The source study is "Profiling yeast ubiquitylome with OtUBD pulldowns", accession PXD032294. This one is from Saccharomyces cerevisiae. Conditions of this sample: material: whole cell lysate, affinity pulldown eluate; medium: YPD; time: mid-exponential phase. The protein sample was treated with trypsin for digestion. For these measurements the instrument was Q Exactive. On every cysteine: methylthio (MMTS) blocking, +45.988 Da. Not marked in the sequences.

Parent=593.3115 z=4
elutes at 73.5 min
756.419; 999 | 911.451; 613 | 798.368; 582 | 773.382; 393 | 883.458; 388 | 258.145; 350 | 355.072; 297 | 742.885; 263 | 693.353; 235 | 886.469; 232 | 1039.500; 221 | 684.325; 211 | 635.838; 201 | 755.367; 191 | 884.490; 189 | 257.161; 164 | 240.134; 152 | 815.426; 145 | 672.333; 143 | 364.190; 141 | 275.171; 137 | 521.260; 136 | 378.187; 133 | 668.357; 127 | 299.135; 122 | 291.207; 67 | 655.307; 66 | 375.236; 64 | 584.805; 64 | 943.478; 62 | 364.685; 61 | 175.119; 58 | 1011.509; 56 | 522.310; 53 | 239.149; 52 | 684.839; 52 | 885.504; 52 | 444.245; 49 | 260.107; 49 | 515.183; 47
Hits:
  KLSDNNTIVDGSNQKPHFSIR (prob. 99%)
Modified residues: none
Elemental formula: C101H164N32O34
Calculated mass: 2369.2088 Da
Precursor mass error: +3.4 ppm
Explained intensity: 43%
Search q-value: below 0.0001
Taxon: Saccharomyces cerevisiae
Observed mass: 2369.217 Da
Matched peaks:
756.419; 999 y6 | 911.451; 613 ? | 798.368; 582 ? | 773.382; 393 b7 | 883.458; 388 ? | 258.145; 350 ? | 355.072; 297 ? | 742.885; 263 y13++ | 693.353; 235 y12++ | 886.469; 232 b8 | 1039.500; 221 ? | 684.325; 211 ? | 635.838; 201 y11++ | 755.367; 191 b7-H2O | 884.490; 189 ? | 257.161; 164 internal QK | 240.134; 152 ? | 815.426; 145 ? | 672.333; 143 b6 | 364.190; 141 ? | 275.171; 137 ? | 521.260; 136 ? | 378.187; 133 b7-H2O++ | 668.357; 127 ? | 299.135; 122 ? | 291.207; 67 ? | 655.307; 66 b6-NH3 | 375.236; 64 y3 | 584.805; 64 ? | 943.478; 62 ? | 364.685; 61 ? | 175.119; 58 y1 | 1011.509; 56 ? | 522.310; 53 y4 | 239.149; 52 ? | 684.839; 52 y12-NH3++ | 885.504; 52 ? | 444.245; 49 b4 | 260.107; 49 ? | 515.183; 47 ?